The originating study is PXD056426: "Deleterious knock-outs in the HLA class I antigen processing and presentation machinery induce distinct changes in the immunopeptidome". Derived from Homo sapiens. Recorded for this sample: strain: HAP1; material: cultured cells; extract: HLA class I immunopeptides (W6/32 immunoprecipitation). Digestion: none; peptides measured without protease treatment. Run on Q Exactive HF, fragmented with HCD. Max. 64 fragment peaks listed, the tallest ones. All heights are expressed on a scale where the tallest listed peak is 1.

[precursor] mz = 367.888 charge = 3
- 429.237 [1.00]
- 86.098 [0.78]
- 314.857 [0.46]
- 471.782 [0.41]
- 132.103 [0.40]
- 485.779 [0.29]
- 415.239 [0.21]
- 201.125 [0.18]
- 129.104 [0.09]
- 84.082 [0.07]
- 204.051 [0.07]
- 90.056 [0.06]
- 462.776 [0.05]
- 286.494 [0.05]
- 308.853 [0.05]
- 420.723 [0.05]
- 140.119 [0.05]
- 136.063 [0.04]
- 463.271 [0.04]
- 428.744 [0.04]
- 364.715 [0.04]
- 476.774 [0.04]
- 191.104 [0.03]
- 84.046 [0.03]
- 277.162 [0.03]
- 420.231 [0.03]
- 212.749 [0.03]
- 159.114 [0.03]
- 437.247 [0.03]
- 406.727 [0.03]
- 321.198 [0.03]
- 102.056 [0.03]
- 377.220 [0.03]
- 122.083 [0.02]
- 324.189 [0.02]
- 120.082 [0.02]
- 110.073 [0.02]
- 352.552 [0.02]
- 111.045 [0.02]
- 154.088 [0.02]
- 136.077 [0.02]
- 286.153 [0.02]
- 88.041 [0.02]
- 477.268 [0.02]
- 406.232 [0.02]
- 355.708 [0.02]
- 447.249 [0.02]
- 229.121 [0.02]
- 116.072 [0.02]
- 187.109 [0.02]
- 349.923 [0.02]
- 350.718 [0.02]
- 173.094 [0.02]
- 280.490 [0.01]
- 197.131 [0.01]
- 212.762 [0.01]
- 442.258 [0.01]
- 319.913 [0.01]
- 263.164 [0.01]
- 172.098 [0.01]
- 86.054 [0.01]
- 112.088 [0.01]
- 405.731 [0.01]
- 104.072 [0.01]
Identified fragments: 84.046: imm E-H2O, 84.082: imm K-NH3, 86.098: imm L/I, 102.056: imm E, 112.088: imm R-NH3, 132.103: y(1)+, 286.153: b(2)+, 321.198: b(5)++, 355.708: b(6)-H2O++, 364.715: b(6)++, 420.231: b(7)-H2O++, 420.723: b(7)-NH3++, 429.237: b(7)++, 476.774: b(8)-H2O++, 477.268: b(8)-NH3++, 485.779: b(8)++
Leading candidate: REKARSELL
How sure: 0.98
Competing matches: none
Chemical formula: C46H84N16O15
Monoisotopic mass: 1100.6302 Da
Intensity explained: 53%
Bonds covered: 5 of 8
Taxon: Homo sapiens
Measured neutral mass: 1100.642 Da